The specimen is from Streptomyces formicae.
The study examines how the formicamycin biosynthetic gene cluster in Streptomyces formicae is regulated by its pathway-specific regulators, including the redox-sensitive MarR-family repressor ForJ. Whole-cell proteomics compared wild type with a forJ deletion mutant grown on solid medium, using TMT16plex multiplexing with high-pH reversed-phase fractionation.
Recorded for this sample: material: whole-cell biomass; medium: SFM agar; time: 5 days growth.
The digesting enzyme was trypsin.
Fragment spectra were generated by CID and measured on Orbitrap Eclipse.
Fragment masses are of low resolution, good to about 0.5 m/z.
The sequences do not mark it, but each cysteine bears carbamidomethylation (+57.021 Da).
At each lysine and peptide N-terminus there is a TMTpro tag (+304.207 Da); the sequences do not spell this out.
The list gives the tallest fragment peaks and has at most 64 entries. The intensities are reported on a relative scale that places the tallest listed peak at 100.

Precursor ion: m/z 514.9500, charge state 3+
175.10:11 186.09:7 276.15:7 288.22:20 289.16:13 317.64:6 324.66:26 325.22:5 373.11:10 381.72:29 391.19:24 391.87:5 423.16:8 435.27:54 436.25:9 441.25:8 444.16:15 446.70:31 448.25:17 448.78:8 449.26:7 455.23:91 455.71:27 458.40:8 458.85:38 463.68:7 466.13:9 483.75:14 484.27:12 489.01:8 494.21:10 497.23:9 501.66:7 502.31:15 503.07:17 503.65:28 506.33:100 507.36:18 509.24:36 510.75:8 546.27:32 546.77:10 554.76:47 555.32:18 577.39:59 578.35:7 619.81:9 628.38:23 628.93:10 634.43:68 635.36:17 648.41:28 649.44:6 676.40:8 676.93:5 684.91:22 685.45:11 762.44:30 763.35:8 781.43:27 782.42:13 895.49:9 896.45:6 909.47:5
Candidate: SGQANFQAFLR 0.99
PTMs: only the fixed ones
Chemical formula: C63[13C]7H108N18[15N]2O19
Intensity explained: 64%
Bonds covered: 8 of 10
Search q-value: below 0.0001
Protein match: Uncharacterized protein (KY5_4213, A0A291QBZ8)
Protein positions: 132-142
Observed mass: 1541.828 Da
Fragment matches: 506.33: y4 | 455.23: b6^2 | 634.43: y5 | 577.39: b3 | 435.27: y3 | 554.76: b8^2 | 509.24: prec-18^3 | 762.44: b5 | 381.72: b5^2 | 648.41: b4 | 781.43: y6 | 391.19: y6^2 | 628.38: b9^2 | 684.91: b10^2 | 288.22: y2 | 507.36: y4 isotope | 448.25: y7^2 | 635.36: y5 isotope | 483.75: y8^2 | 782.42: y6 isotope | 175.10: y1 | 436.25: y3 isotope | 895.49: y7 | 763.35: b5 isotope | 578.35: b3 isotope | 896.45: y7 isotope | 317.64: y5^2 | 649.44: b4 isotope | 909.47: b6